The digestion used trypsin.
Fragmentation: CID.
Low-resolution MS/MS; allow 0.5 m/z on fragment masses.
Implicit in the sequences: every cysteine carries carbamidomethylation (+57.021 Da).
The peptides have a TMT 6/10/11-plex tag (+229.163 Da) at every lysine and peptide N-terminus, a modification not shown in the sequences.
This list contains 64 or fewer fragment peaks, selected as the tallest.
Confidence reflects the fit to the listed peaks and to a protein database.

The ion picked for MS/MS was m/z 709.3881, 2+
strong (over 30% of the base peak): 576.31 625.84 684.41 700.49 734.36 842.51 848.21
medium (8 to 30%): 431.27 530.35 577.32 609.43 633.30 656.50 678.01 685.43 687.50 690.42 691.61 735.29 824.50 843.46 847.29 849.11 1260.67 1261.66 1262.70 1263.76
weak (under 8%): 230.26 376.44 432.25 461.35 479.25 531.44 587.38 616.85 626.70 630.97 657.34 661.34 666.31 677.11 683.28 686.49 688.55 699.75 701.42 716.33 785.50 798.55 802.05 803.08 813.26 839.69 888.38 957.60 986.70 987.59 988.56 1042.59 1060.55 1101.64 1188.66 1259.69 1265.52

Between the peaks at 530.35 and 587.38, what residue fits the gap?
The spacing of 57.03 matches glycine (G), whose residue mass is 57.02.

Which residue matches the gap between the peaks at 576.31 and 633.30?
A residue mass of 57.02, that of glycine (G), matches the observed gap of 56.99.

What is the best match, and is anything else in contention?
SGSDGTPGPGK (0.99)

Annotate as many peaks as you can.
461.35 [b3], 479.25 [y8^2+], 530.35 [y3], 531.44 [y3 isotope], 576.31 [b4], 577.32 [b4 isotope], 587.38 [y4], 633.30 [b5], 684.41 [y5], 685.43 [y5 isotope], 700.49 [parent-H2O^2+], 716.33 [b6-H2O], 734.36 [b6], 735.29 [b6 isotope], 785.50 [y6], 824.50 [y7-H2O], 842.51 [y7], 843.46 [y7 isotope], 888.38 [b8], 957.60 [y8], 1042.59 [b10], 1101.64 [y10]

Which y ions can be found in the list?
y3, y4, y5, y6, y7, y8 and y10.

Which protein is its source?
LIM domain-containing protein ajuba (AJUBA, Q96IF1), residues 25 to 35.